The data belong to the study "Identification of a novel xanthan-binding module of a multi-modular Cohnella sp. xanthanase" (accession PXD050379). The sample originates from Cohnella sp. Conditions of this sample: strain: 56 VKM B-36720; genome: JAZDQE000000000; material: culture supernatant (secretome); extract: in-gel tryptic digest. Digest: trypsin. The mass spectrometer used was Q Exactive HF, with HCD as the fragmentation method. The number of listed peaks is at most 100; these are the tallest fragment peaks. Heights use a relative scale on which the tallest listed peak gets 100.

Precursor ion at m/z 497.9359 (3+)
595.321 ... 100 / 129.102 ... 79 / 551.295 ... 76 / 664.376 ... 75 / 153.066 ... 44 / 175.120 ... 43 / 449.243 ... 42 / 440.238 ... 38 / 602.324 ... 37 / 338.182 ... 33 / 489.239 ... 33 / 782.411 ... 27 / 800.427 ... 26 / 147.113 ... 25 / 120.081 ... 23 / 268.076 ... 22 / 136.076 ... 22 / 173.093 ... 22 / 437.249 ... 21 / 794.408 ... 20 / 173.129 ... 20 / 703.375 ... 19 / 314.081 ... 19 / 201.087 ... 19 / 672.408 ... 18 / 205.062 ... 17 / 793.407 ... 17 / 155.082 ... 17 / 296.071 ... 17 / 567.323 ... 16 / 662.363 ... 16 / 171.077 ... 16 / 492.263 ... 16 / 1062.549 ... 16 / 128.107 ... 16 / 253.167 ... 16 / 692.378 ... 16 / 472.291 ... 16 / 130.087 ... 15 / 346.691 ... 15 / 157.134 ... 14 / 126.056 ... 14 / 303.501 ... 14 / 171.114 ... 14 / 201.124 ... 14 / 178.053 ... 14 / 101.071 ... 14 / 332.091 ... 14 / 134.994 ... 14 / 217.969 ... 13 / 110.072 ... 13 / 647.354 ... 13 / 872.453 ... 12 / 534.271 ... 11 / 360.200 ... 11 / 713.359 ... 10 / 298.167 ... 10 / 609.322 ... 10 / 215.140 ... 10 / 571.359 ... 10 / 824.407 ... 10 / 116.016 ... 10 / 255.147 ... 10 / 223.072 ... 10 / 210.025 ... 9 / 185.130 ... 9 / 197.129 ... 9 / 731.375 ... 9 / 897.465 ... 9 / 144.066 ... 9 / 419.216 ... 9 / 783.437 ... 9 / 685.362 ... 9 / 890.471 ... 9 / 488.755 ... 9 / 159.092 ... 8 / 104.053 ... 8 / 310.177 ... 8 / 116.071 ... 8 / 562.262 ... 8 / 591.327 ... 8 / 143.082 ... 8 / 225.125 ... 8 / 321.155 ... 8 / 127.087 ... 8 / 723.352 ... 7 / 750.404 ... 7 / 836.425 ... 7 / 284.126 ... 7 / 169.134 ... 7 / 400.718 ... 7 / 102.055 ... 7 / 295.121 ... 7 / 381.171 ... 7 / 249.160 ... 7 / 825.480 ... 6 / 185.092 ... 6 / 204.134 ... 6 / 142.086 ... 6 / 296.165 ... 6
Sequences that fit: not identified
Neutral mass: 1490.786 Da